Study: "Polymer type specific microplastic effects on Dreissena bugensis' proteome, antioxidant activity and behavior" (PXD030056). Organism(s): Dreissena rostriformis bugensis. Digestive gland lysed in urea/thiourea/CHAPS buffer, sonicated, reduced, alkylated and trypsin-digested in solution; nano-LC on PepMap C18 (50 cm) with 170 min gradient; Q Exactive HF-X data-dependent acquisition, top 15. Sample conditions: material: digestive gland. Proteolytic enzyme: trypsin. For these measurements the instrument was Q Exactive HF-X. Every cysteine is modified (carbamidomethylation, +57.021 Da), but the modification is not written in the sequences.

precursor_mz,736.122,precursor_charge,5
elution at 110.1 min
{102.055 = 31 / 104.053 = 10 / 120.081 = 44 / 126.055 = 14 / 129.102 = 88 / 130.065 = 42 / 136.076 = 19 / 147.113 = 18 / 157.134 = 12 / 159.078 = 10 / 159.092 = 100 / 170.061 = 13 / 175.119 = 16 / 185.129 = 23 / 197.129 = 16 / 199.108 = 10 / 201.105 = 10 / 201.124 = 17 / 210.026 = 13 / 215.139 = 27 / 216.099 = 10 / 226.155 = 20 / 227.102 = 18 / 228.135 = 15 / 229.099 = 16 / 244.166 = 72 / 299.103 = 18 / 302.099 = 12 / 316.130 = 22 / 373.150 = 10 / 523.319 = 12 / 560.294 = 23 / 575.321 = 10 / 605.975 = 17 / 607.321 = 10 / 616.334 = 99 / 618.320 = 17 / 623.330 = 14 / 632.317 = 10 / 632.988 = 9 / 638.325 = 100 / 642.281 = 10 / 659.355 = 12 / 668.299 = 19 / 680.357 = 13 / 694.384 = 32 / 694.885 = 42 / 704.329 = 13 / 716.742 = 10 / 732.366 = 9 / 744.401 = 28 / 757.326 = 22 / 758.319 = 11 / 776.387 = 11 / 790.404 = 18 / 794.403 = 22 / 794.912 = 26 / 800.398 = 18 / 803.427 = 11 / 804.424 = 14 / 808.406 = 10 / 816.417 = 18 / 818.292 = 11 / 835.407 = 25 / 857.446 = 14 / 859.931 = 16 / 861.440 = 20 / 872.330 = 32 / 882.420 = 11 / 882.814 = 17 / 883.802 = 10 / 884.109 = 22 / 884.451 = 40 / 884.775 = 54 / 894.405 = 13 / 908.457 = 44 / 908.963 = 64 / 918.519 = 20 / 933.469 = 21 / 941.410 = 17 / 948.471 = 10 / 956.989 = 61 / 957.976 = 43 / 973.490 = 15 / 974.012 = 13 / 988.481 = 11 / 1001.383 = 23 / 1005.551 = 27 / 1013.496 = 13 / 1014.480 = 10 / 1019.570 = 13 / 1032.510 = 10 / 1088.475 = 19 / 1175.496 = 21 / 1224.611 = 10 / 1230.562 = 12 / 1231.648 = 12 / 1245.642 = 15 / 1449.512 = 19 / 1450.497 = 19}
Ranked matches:
1. KPDDWDDEM[+15.9949]DGEWEPPMIDNPEFKGEWKPK, firm
Formula: C164H230N38O55S2; Theoretical neutral mass: 3675.5810 Da; Matched intensity: 43%; Cleavages seen: 17 of 29; Neutral mass: 3675.574 Da
Fragment annotation: 147.113 -> y1 | 244.166 -> y2 | 744.401 -> y6 | 1019.570 -> y8 | 1245.642 -> y10 | 623.330 -> y10 2+ | 680.357 -> y11 2+ | 794.403 -> y13 2+ | 859.931 -> y14 2+ | 908.457 -> y15 2+ | 605.975 -> y15 3+ | 956.989 -> y16 2+ | 638.325 -> y16 3+ | 226.155 -> b2 | 642.281 -> b5 | 757.326 -> b6 | 872.330 -> b7 | 1001.383 -> b8 | 1449.512 -> b12 | 818.292 -> b13 2+ | 882.814 -> b14 2+ | 129.102 -> y1-H2O | 948.471 -> y16-NH3 2+ | 716.742 -> b12-NH3 2+ | 302.099 -> DGE internal | 373.150 -> GEW internal | 102.055 -> imm E | 104.053 -> imm M | 120.081 -> imm F | 159.092 -> imm W | 908.963 -> y15 2+ iso1